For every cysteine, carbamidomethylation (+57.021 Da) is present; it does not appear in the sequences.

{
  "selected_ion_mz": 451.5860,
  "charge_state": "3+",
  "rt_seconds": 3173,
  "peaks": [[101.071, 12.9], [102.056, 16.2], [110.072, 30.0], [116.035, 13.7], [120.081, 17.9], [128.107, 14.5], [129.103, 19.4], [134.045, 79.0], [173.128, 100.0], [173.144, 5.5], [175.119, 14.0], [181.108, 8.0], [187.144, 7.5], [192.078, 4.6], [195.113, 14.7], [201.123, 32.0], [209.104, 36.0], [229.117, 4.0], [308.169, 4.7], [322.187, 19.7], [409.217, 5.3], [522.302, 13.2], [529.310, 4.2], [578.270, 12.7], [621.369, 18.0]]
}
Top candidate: TVAHLVKVEEID (prob. 90%)
Mods: none | Calculated monoisotopic mass: 1351.7347 Da | Precursor error: +1.1 ppm | Intensity explained: 75% | Bonds covered: 5 of 11 | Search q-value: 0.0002 | Order not shown by the fragments: T1-V2, A3-H4, K7-I11
Annotation: 102.056 (imm(E)) | 110.072 (imm(H)) | 116.035 (y1-18) | 134.045 (y1) | 173.128 (a2) | 181.108 (int AH-28) | 201.123 (b2) | 209.104 (int AH) | 229.117 (y2-18) | 308.169 (int VAH) | 322.187 (int AHL) | 409.217 (b4) | 522.302 (b5) | 621.369 (b6)

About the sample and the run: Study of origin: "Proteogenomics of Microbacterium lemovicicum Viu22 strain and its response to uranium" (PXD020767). The sample was prepared from Microbacterium sp. LEw-1055. Experimental condition: strain: Viu22. The peptides result from digestion with trypsin. Measured on Q Exactive HF.